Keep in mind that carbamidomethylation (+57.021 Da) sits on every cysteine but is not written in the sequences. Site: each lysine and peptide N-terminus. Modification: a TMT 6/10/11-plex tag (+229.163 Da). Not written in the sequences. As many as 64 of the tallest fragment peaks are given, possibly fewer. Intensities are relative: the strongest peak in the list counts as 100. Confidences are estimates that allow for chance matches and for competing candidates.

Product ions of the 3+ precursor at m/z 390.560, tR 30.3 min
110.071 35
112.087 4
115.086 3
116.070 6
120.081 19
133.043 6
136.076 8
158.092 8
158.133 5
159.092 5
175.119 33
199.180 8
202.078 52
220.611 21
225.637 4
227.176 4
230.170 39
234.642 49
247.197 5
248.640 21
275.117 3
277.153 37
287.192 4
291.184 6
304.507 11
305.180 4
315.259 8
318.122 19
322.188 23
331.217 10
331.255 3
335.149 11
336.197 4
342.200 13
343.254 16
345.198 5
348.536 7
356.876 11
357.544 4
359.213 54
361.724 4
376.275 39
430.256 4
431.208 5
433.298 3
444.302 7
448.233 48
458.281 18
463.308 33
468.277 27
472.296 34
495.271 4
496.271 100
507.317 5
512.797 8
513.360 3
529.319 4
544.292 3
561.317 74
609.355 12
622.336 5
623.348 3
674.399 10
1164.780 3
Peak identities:
y1: 175.119
y2: 335.149
y3: 448.233
y4: 561.317
y5: 674.399
b1: 359.213
b2: 496.271
b2^2: 248.640
b3: 609.355
b3^2: 305.180
b4^2: 361.724
y1-NH3: 158.092
y2-NH3: 318.122
y3-NH3: 431.208
y4-NH3: 544.292
a1: 331.217
a2: 468.277
int. IL-CO: 199.180
int. IL: 227.176
immonium H: 110.071
immonium R-NH3: 112.087
immonium C(cam): 133.043
whole tag: 230.170
Candidate sequences:
* EHILLCR (0.99)
Elemental formula: C48[13C]4H89N14[15N]O13S | Calculated monoisotopic mass: 1168.6590 Da | Matched intensity: 52% | Bonds covered: 6 of 6 | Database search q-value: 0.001 | Observed mass: 1168.658 Da

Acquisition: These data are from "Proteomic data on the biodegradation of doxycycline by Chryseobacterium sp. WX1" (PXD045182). The origin of the sample is Chryseobacterium sp. P567. Recorded for this sample: strain: WX1; material: cells; time: 24 h; medium: doxycycline degradation medium. The peptides come from proteins digested with trypsin. Fragmentation was carried out by HCD, with Orbitrap Exploris 480 as the instrument.